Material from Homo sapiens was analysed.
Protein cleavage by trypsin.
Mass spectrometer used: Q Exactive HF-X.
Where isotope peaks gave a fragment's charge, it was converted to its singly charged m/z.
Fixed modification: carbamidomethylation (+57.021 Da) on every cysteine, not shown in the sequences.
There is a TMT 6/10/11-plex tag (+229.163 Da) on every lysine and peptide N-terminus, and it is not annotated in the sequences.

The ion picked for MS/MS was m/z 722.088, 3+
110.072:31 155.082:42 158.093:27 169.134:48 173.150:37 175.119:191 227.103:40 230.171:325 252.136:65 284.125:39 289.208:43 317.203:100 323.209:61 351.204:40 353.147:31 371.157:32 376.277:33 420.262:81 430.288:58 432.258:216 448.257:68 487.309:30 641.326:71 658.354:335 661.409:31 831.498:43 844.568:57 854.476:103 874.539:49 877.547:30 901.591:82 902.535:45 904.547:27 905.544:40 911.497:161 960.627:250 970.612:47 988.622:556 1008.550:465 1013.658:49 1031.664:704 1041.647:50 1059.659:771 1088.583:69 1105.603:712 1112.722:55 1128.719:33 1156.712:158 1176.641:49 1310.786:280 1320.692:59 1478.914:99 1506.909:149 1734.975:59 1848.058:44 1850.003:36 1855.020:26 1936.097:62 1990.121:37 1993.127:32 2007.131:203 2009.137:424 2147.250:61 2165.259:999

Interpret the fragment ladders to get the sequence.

The precursor, m/z 722.088 with charge state 3+, has neutral mass 2163.242 Da.

y ions in order from the C-terminus, measured from water plus a proton (19.018):
y1 175.119: +156.101 = R
y? 432.258: +257.139 = a gap (could be R + T, in either order)
y? 658.354: +226.096 = a gap (could be E + P, in either order)
y? 854.476: +196.122 = a gap (could be P + V, in either order)
y? 911.497: +57.021 = G
y? 1008.550: +97.053 = P
y? 1105.603: +97.053 = P
y? 1176.641: +71.038 = A
y? 1320.692: +144.051 = a gap (could be G + S, in either order)
y? 1734.975: +414.283 = a gap (could be G + K(+229.16), in either order)
y? 1848.058: +113.083 = L/I
From the last y ion up to MH+: 316.19 = S with the terminal +229.16

Take a proton (1.007) as the start and read the b series from the N-terminus:
b1 317.203: +316.196 = S with the terminal +229.16
b2 430.288: +113.085 = L/I
b3 487.309: +57.021 = G
b4 844.568: +357.259 = K(+229.16)
b5 901.591: +57.023 = G
b6 988.622: +87.031 = S
b7 1059.659: +71.037 = A
b8 1156.712: +97.053 = P
b10 1310.786: +154.074 = a gap (could be G + P, in either order)
b12 1506.909: +196.123 = a gap (could be P + V, in either order)

Combined: SLGKGSAPPG[196.123 Da][226.096 Da][257.139 Da]R. These steps give only the mass of each gap. L is written for L/I.

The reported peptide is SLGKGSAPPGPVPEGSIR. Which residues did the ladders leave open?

196.123: PV, 196.121 by calculation
226.096: PE, 226.095 by calculation
257.139: GSI, 257.138 by calculation
The whole peptide comes to 2163.242 Da, against 2163.242 measured.

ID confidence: 0.99
Peaks accounted for: 1059.659 -> b7 | 1105.603 -> y11 | 1031.664 -> a7 | 988.622 -> b6 | 1008.550 -> y10 | 658.354 -> y6 | 230.171 -> tag ion | 1310.786 -> b10 | 960.627 -> a6 | 432.258 -> y4 | 175.119 -> y1 | 911.497 -> y9 | 1156.712 -> b8 | 1506.909 -> b12 | 854.476 -> y8 | 317.203 -> b1 | 1478.914 -> a12 | 901.591 -> b5 | 641.326 -> y6-NH3 | 1088.583 -> y11-NH3 | 448.257 -> int. PPGPV | 252.136 -> int. PPG | 1734.975 -> y16 | 1320.692 -> y14 | 430.288 -> b2 | 844.568 -> b4 | 1041.647 -> b7-H2O | 1176.641 -> y12 | 970.612 -> b6-H2O | 1848.058 -> y17 | 289.208 -> a1 | 155.082 -> int. PG | 227.103 -> int. PE | 351.204 -> int. PGPV | 284.125 -> int. PEG | 1128.719 -> a8 | 371.157 -> int. PEGS | 487.309 -> b3 | 158.093 -> y1-NH3